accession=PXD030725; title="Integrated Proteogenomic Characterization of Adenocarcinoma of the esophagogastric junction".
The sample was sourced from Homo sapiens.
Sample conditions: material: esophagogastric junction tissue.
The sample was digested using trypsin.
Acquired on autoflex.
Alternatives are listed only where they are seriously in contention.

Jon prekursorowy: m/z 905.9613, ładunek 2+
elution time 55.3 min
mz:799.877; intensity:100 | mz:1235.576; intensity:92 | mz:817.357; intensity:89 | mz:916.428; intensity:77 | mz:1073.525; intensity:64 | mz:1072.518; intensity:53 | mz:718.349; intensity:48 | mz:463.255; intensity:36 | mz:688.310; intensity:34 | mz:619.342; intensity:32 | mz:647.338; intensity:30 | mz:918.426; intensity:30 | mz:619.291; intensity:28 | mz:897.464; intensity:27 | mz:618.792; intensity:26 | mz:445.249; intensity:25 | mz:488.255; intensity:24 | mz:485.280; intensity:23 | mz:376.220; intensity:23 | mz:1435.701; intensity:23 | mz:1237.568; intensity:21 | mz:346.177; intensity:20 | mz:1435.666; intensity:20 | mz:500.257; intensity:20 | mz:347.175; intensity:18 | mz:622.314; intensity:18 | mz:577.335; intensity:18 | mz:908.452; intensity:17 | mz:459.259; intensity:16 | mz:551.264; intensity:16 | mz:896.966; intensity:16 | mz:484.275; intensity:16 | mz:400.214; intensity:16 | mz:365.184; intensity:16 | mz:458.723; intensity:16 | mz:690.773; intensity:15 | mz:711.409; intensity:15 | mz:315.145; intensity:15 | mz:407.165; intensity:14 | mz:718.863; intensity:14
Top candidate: VLYSLYGVVEHSGTMR, probability 99%
Mass error: -0.2 ppm; Share of listed intensity explained: 61%; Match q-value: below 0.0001; Protein match: Ubiquitin carboxyl-terminal hydrolase 16 (USP16, Q9Y5T5); Position in protein: 740-755
Peak annotations:
ion	m/z
b(3)	376.220
b(4)-H2O	445.249
y(8)^2+	458.723
b(4)	463.255
y(5)	551.264
y(6)	688.310
y(13)^2+	718.349
y(14)^2+	799.877
y(7)	817.357
precursor-H2O^2+	896.966
precursor-NH3^2+	897.464
y(8)	916.428
y(10)	1072.518
y(10) 13C	1073.525
y(11)	1235.576
y(13)	1435.701